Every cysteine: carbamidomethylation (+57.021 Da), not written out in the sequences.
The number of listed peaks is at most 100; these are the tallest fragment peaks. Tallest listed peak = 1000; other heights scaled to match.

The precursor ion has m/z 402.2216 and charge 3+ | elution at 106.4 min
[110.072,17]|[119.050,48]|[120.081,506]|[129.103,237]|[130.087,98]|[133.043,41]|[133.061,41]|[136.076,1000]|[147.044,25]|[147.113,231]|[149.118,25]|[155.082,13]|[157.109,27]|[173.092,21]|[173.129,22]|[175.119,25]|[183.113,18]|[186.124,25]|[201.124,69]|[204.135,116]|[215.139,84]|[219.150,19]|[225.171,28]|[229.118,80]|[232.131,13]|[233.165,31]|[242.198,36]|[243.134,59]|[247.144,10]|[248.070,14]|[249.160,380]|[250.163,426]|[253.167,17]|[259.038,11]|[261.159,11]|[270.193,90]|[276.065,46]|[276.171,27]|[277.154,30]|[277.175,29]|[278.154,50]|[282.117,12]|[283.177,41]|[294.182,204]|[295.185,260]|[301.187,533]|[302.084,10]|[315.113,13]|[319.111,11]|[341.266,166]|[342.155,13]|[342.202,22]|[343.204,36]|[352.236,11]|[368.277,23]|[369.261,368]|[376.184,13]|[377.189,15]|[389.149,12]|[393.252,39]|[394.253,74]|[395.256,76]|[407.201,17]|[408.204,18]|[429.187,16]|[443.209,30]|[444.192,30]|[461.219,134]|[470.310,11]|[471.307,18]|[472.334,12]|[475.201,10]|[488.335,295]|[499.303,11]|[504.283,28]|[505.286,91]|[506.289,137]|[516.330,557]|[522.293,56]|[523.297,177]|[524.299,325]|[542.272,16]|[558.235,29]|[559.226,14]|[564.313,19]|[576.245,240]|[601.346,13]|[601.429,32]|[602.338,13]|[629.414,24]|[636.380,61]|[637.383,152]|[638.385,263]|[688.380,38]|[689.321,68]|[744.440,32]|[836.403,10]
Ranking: {"RLVFIDCPGK": "very strong, 99%"}
Formula: C54H89N15O14S
Precursor mass error: -0.4 ppm
Source protein: Neurofibromin (NF1, P21359)
Protein positions: 1705-1714
Species: Homo sapiens
Neutral mass: 1203.643 Da
Order not shown by the fragments: R1-L2
Fragment ions: 120.081 -> imm F, 129.103 -> y1-H2O+, 130.087 -> y1-NH3+, 133.043 -> imm C(cam), 147.113 -> y1+, 186.124 -> y2-H2O+, 204.135 -> y2+, 242.198 -> a2+, 253.167 -> b2-NH3+, 270.193 -> b2+, 283.177 -> y3-H2O+, 301.187 -> y3+, 315.113 -> int CPG, 341.266 -> a3+, 352.236 -> b3-NH3+, 369.261 -> b3+, 376.184 -> int FID, 389.149 -> int IDC, 443.209 -> y4-H2O+, 444.192 -> y4-NH3+, 461.219 -> y4+, 488.335 -> a4+, 499.303 -> b4-NH3+, 516.330 -> b4+, 558.235 -> y5-H2O+, 576.245 -> y5+, 629.414 -> b5+, 744.440 -> b6+, 836.403 -> y7+

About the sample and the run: organism=Homo sapiens. Experimental condition: strain: HEK293T; material: cells; method: Q Exactive, data-dependent MS/MS. Proteolytic enzyme: trypsin. These are HCD spectra.